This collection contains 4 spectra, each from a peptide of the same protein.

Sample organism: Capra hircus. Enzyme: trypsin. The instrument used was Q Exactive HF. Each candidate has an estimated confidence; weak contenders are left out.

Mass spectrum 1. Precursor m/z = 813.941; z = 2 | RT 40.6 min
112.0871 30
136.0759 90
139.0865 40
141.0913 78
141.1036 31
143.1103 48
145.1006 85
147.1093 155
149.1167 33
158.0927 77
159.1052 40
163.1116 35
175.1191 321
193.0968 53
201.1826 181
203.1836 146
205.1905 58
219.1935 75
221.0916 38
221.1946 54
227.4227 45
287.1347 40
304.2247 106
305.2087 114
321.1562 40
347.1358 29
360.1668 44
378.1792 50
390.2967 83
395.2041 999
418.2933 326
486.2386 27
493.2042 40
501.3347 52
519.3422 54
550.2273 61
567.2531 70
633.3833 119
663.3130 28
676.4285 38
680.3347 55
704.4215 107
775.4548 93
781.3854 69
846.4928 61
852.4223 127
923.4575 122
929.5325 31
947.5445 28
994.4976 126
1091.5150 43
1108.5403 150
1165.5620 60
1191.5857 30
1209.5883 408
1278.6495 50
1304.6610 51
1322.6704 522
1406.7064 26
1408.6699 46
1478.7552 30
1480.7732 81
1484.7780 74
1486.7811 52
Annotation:
m/z 175.1191: y1 +R
m/z 395.2041: y3 +GY
m/z 567.2531: y5 +GD
m/z 680.3347: y6 +L
m/z 781.3854: y7 +T
m/z 852.4223: y8 +A
m/z 923.4575: y9 +A
m/z 994.4976: y10 +A
m/z 1108.5403: y11 +N
m/z 1209.5883: y12 +T
m/z 418.2933: b1 +(itraq8)-L
m/z 519.3422: b2 +T
m/z 633.3833: b3 +N
m/z 704.4215: b4 +A
m/z 775.4548: b5 +A
m/z 846.4928: b6 +A
m/z 947.5445: b7 +T
m/z 158.0927: y1-NH3
m/z 321.1562: y2-NH3
m/z 378.1792: y3-NH3
m/z 493.2042: y4-NH3
m/z 550.2273: y5-NH3
m/z 663.3130: y6-NH3
m/z 1091.5150: y11-NH3
m/z 1191.5857: y12-H2O
m/z 501.3347: b2-H2O
m/z 929.5325: b7-H2O
m/z 390.2967: a1
m/z 676.4285: a4
m/z 193.0968: int GY-CO
m/z 221.0916: int GY
m/z 287.1347: int TNA
m/z 112.0871: immonium R-NH3
m/z 136.0759: immonium Y
Proposed peptide: (itraq8)-LTNAAATLGDGYR, 99%

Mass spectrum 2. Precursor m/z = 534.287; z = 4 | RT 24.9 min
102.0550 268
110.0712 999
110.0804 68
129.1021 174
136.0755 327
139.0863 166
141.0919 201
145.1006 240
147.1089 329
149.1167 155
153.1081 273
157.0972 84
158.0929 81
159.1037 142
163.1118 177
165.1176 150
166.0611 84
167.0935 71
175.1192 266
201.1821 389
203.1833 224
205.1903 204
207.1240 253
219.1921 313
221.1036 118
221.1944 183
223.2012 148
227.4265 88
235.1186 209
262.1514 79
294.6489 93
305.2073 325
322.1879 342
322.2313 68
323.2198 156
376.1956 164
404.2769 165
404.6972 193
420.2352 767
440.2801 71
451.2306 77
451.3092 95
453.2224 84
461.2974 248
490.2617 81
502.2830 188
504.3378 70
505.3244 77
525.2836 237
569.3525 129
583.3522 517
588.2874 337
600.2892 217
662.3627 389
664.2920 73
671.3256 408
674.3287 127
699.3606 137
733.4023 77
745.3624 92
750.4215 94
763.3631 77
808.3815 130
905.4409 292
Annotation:
m/z 175.1192: y1 +R
m/z 322.1879: y2 +F
m/z 451.2306: y3 +E
m/z 588.2874: y4 +H
m/z 294.6489: y4++
m/z 420.2352: b1 +(itraq8)-D
m/z 662.3627: b3 +LE
m/z 733.4023: b4 +A
m/z 583.3522: b5++ +K(itraq8)
m/z 158.0929: y1-NH3
m/z 671.3256: y5-CH4SO
m/z 808.3815: y6-CH4SO
m/z 905.4409: y7-CH4SO
m/z 505.3244: a2
m/z 102.0550: immonium E
m/z 110.0712: immonium H
Proposed peptide: (itraq8)-DLEAK(itraq8)PHM(ox)HEFR, 99%

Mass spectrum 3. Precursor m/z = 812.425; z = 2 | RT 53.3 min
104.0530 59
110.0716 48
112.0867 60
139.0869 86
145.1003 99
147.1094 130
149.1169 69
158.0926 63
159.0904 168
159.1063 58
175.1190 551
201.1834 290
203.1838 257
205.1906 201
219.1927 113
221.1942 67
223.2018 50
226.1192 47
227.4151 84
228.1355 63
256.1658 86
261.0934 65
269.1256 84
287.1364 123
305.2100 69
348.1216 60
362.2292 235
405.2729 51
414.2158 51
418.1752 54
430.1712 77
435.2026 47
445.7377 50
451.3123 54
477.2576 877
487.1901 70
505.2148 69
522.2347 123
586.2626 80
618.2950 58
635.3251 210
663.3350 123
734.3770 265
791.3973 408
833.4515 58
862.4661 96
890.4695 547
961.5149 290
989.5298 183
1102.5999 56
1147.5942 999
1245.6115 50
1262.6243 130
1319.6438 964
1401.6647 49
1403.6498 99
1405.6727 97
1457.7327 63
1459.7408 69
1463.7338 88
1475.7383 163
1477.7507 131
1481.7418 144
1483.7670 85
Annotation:
m/z 175.1190: y1 +R
m/z 435.2026: y3 +ME
m/z 522.2347: y4 +S
m/z 635.3251: y5 +L
m/z 833.4515: y7 +VV
m/z 445.7377: y8++ +G
m/z 961.5149: y9 +A
m/z 1147.5942: y10 +W
m/z 1262.6243: y11 +D
m/z 362.2292: b1 +(itraq8)-G
m/z 477.2576: b2 +D
m/z 663.3350: b3 +W
m/z 734.3770: b4 +A
m/z 791.3973: b5 +G
m/z 890.4695: b6 +V
m/z 989.5298: b7 +V
m/z 1102.5999: b8 +L
m/z 158.0926: y1-NH3
m/z 287.1364: y2-NH3
m/z 418.1752: y3-NH3
m/z 505.2148: y4-NH3
m/z 618.2950: y5-NH3
m/z 1245.6115: y11-NH3
m/z 862.4661: a6
m/z 228.1355: int AGV
m/z 256.1658: int GVV
m/z 348.1216: int SME
m/z 414.2158: int WAGV
m/z 430.1712: int DWAG
m/z 104.0530: immonium M
m/z 112.0867: immonium R-NH3
m/z 159.0904: immonium W
m/z 305.2100: cleaved tag
Proposed peptide: (itraq8)-GDWAGVVLSMER, 99%

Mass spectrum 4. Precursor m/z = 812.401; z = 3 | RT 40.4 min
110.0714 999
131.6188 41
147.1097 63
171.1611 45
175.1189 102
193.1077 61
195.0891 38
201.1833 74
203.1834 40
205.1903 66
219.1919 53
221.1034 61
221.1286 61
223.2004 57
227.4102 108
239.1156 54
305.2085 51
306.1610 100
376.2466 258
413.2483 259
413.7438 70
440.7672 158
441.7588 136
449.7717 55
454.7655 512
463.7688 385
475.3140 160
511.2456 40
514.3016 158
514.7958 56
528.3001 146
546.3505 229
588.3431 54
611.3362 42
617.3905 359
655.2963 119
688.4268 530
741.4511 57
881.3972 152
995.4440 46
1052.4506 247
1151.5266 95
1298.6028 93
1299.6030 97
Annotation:
m/z 175.1189: y1 +R
m/z 306.1610: y2 +M
m/z 376.2466: b1 +(itraq8)-A
m/z 475.3140: b2 +V
m/z 546.3505: b3 +A
m/z 617.3905: b4 +A
m/z 688.4268: b5 +A
m/z 413.2483: b6++ +H
m/z 463.7688: b7++ +T
m/z 655.2963: y5-CH4SO
m/z 1052.4506: y9-CH4SO
m/z 1151.5266: y10-CH4SO
m/z 454.7655: b7-H2O++
m/z 528.3001: b8-H2O++
m/z 110.0714: immonium H
Proposed peptide: (itraq8)-AVAAAHTFFVGNPEHM(ox)EMR, 85%; or (itraq8)-AVAAAHTFFVGNPEHMEM(ox)R, 10%

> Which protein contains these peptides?
procollagen-proline 3-dioxygenase (P3H1, A0A452DXU4).

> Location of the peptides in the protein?
GDWAGVVLSMER (49-60), AVAAAHTFFVGNPEHMEMR (162-180), DLEAKPHMHEFR (199-210), LTNAAATLGDGYR (489-501).

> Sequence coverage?
Coverage 8% (56/736 residues).